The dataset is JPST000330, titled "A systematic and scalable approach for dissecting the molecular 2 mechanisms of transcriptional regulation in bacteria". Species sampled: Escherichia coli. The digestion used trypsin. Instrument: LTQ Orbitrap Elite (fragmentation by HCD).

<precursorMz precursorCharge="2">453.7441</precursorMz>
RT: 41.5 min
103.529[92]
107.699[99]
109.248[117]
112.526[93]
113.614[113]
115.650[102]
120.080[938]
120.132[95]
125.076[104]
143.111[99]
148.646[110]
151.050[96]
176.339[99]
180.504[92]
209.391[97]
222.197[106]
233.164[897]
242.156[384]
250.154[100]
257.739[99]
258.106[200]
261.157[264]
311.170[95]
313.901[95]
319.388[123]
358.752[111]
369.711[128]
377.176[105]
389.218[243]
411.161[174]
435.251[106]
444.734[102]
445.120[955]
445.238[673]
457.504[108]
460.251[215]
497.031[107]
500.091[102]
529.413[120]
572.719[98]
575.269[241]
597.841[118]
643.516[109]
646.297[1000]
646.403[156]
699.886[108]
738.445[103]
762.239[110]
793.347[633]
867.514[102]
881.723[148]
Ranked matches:
1. LFADAFSK[Label:13C(6)15N(2)] (very strong)
Modifications: a heavy SILAC label on K8
Calculated monoisotopic mass: 905.4738 Da
Explained intensity: 47%
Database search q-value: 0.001
Protein: Modulator of FtsH protease HflC (hflC, P0ABC5)
Residues: 282-289
Species: Escherichia coli
What each peak is:
m/z 120.080: imm(F)
m/z 233.164: a2
m/z 242.156: y2
m/z 258.106: internal-ADA
m/z 261.157: b2
m/z 389.218: y3
m/z 444.734: precursor-H2O++
m/z 445.238: precursor-NH3++
m/z 460.251: y4
m/z 575.269: y5
m/z 646.297: y6